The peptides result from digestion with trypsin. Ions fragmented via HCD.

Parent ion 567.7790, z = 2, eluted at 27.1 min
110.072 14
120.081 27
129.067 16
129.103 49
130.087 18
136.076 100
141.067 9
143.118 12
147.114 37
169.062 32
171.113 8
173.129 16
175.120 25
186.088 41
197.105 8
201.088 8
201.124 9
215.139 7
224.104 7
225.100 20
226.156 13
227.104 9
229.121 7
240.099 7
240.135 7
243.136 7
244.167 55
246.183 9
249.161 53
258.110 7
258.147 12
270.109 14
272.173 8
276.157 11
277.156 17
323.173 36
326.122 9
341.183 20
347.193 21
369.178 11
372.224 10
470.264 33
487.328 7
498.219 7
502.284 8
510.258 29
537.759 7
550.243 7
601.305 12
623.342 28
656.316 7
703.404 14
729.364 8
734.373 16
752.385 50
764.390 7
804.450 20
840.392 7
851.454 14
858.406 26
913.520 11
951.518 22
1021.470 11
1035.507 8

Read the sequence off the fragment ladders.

The precursor is at m/z 567.7790, its charge is 2+, and its neutral mass is 1133.543 Da.

y-ion series, C-terminus onward, starting at 19.018 (water plus a proton):
y1 147.114: +128.096 = K
y2 244.167: +97.053 = P
y4 470.264: +226.097 = a gap, perhaps E + P
y5 601.305: +131.041 = M
y6 729.364: +128.059 = Q
y7 858.406: +129.042 = E
y8 1021.470: +163.064 = Y
Subtract the last y ion from the whole peptide (MH+): 113.08 = L/I

Reading, N- to C-terminus: LYEQM[gap 226.097]PK (unresolved stretches are given as masses). Read L as L or I.

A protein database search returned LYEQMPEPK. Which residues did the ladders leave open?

PE weighs 226.095, for the gap of 226.097.
The peptide's calculated mass is 1133.543 Da.

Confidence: 99%
Labelled peaks: y1-H2O (129.103), y1-NH3 (130.087), immonium Y (136.076), y1 (147.114), y2-H2O (226.156), y2 (244.167), a2 (249.161), b2 (277.156), y4 (470.264), y5 (601.305), y6 (729.364), y7-H2O (840.392), y7 (858.406), y8 (1021.470)